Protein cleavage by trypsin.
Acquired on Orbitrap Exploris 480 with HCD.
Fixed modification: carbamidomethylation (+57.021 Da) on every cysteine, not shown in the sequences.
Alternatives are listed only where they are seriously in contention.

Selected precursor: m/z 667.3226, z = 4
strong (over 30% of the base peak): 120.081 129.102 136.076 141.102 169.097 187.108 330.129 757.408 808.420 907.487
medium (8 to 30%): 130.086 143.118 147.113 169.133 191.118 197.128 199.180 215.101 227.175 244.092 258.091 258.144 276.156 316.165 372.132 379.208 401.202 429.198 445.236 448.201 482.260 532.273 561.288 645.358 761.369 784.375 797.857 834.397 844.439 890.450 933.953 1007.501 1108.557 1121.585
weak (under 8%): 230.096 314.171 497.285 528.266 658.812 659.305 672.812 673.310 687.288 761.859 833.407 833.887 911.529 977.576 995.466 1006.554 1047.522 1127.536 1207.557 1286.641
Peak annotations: 120.081 (imm F) | 129.102 (y1-H2O) | 130.086 (y1-NH3) | 136.076 (imm Y) | 141.102 (a2) | 147.113 (y1) | 169.097 (b2) | 169.133 (internal PV-CO) | 197.128 (internal PV) | 230.096 (internal PC-CO) | 258.091 (internal PC) | 258.144 (y2-H2O) | 276.156 (y2) | 316.165 (b3) | 372.132 (internal PCN) | 379.208 (y7²⁺) | 448.201 (y4) | 482.260 (internal PVIGD) | 561.288 (y5) | 687.288 (b6) | 757.408 (y7) | 761.859 (b14²⁺) | 784.375 (y21³⁺) | 833.407 (y22³⁺) | 833.887 (y15²⁺) | 834.397 (y15²⁺ isotope) | 844.439 (y8) | 933.953 (y17²⁺) | 1007.501 (y9) | 1047.522 (y19²⁺) | 1127.536 (y20²⁺) | 1286.641 (y12)
Matches:
  PAFPCNLSINHEAAHYSPVIGDEK [99%]
PTMs: only the fixed ones
Elemental formula: C118H176N32O37S
Precursor error: +0.7 ppm
Intensity explained: 58%
Neutral mass: 2665.261 Da
Order not shown by the fragments: P1-A2, S8-I9, N10-E12, P18-V19, G21-D22